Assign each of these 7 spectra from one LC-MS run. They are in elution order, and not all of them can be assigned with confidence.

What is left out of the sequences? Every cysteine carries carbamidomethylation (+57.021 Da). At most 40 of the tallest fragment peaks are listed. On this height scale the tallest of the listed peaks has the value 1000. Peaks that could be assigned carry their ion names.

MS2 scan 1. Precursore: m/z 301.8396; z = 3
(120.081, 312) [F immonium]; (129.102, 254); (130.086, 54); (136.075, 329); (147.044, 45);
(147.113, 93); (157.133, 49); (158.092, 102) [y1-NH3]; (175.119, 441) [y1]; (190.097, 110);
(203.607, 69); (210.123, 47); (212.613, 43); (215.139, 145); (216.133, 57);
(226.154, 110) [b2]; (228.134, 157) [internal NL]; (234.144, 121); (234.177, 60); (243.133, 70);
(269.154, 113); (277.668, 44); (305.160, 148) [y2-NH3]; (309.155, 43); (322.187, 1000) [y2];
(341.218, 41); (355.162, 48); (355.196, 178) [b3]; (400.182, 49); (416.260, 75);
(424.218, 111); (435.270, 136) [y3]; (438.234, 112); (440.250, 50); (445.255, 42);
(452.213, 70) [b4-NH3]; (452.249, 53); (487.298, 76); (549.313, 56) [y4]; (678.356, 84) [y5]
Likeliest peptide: PKENLFR [99%]
Mods: none; Bond coverage: 5 of 6; Protein: Dolichyl-diphosphooligosaccharide--protein glycosyltransferase subunit SWP1 (SWP1, Q02795); Position in protein: 146-152; Stretches of unproven order: P1-K2

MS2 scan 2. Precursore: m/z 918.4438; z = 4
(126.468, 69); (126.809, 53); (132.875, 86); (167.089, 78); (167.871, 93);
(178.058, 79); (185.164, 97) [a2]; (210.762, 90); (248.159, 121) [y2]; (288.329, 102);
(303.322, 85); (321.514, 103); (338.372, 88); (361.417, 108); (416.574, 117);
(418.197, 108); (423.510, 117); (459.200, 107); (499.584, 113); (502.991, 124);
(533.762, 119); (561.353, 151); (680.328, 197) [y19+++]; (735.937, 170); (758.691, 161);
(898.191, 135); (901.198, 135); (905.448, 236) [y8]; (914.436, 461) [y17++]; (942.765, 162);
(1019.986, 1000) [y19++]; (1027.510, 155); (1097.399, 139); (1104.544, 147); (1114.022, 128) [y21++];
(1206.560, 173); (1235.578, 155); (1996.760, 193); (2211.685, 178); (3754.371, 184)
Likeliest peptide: VLENSTTTPSTAGPSSTPNPSSNTTPTHPTSEKDTK as its M+1 isotope [60%]

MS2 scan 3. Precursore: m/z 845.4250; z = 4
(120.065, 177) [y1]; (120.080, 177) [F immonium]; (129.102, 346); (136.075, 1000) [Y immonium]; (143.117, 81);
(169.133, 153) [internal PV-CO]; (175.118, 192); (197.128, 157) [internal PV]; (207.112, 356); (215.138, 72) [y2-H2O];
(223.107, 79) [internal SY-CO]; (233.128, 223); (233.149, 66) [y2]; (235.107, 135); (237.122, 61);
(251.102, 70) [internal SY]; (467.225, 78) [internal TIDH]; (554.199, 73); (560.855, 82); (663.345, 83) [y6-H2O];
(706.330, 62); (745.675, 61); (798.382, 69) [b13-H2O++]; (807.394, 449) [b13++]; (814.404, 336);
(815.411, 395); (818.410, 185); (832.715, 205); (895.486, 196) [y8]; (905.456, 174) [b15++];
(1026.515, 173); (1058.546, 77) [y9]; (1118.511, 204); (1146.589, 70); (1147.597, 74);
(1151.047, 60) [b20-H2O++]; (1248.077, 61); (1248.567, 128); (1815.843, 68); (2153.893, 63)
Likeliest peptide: LKENPVYKFESYDPVTGTYSYTIDHPVLT as its M+2 isotope [60%]

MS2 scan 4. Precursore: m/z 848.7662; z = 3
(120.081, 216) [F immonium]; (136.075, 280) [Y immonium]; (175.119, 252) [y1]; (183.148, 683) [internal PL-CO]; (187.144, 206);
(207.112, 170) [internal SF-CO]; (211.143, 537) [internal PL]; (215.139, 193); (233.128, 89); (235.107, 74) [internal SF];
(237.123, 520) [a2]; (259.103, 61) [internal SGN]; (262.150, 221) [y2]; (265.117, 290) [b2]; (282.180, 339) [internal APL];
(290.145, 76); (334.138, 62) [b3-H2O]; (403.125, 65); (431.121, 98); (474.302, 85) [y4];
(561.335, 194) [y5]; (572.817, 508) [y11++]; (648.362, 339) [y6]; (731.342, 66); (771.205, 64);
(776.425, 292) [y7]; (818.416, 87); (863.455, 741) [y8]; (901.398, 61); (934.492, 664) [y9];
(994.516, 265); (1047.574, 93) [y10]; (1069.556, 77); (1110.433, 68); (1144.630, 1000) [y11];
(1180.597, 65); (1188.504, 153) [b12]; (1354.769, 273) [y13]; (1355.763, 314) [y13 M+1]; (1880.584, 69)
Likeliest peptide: TYSFSSSVSGNAPLPLASQSSLVSR as its M+2 isotope [99%]
Mods: none; Bond coverage: 12 of 24; Protein: Nucleoporin NUP145 (NUP145, P49687); Position in protein: 271-295; Stretches of unproven order: T1-Y2, S3-A12, P13-L14, L22-V23

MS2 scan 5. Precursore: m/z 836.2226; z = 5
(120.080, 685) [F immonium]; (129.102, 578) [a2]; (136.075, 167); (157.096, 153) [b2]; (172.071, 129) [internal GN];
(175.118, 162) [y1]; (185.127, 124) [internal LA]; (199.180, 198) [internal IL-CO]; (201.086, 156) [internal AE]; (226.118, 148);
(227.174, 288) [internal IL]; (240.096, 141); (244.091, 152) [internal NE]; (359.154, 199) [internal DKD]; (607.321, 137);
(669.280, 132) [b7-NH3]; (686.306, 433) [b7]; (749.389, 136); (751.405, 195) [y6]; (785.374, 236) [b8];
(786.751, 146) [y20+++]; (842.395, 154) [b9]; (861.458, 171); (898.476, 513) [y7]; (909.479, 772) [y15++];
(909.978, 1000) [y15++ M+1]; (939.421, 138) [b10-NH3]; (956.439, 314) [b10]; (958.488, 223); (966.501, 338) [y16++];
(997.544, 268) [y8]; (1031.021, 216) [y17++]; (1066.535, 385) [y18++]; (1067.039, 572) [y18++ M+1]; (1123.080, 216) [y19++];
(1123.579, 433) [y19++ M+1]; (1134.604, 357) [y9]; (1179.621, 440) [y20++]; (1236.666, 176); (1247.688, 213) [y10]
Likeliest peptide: GVDKDGNVGNFNETEQILLAENPESEKIHVFSFLQTR as its M+2 isotope [85%]
Mods: none; Bond coverage: 17 of 36; Protein: Phosphatidylinositol-3-phosphatase SAC1 (SAC1, P32368); Position in protein: 220-256; Stretches of unproven order: G1-V2, D3-N7, F11-I17, P23-K27, S32-T36

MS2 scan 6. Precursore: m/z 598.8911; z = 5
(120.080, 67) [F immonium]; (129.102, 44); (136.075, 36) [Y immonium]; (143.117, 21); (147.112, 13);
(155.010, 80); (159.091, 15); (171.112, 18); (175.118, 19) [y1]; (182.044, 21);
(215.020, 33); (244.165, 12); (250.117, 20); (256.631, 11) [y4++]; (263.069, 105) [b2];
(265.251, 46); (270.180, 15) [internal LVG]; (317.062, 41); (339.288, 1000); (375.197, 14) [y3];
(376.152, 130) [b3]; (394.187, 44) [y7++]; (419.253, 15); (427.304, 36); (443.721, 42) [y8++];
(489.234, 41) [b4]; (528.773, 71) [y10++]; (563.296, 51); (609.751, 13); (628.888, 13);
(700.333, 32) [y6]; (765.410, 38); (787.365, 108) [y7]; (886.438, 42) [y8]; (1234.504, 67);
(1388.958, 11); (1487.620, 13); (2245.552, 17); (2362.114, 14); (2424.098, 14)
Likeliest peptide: DM(ox)LLPEGATDHYFTDLVGLVSTSHAER [90%]
Mods: oxidation on M2; Bond coverage: 10 of 26; Protein: Dolichyl-diphosphooligosaccharide--protein glycosyltransferase subunit 1 (OST1, P41543); Position in protein: 292-318; Peptide ends: one end was not made by the enzyme; Stretches of unproven order: D1-M2, P5-V17, G18-L19, T22-S23, A25-E26

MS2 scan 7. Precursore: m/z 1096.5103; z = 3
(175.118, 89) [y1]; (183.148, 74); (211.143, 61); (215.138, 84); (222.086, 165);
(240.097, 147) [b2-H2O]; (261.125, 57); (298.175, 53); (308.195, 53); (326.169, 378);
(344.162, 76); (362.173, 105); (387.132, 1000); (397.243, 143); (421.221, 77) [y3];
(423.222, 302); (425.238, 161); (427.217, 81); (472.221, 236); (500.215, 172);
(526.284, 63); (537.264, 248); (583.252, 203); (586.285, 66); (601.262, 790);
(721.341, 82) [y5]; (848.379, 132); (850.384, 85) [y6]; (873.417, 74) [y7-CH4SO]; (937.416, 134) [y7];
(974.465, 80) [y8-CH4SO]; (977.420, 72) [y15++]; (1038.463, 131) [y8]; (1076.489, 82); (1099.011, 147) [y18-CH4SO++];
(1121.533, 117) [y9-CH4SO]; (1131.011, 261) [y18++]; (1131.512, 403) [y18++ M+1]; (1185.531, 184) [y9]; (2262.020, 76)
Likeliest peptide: Q(deam)QMITPLDVPPLDYFDEVFTSENWM(ox)VR [35%]; or QQ(deam)MITPLDVPPLDYFDEVFTSENWM(ox)VR [30%]; or QQMITPLDVPPLDYFDEVFTSENWM(ox)VR as its M+1 isotope [25%]
Protein: Dolichyl-diphosphooligosaccharide--protein glycosyltransferase subunit STT3 (STT3, P39007); Position in protein: 652-678

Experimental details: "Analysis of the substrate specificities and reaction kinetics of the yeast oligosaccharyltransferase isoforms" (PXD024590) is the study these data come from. The biological source of the sample is Saccharomyces cerevisiae. The study compares the two isoforms of the yeast oligosaccharyltransferase complex, containing either Ost3p or Ost6p, purified from engineered strains that express only one isoform. Mass spectrometry of the purified complexes measured glycosylation site occupancy (after EndoH treatment) and site-specific glycan profiles on the complex glycoproteins Stt3p, Wbp1p and Ost1p. Kinetic assays with synthetic peptides and lipid-linked oligosaccharides were done separately by UPLC. The enzyme used for digestion was trypsin. The peptide ions were fragmented by HCD; the mass spectrometer was Q Exactive.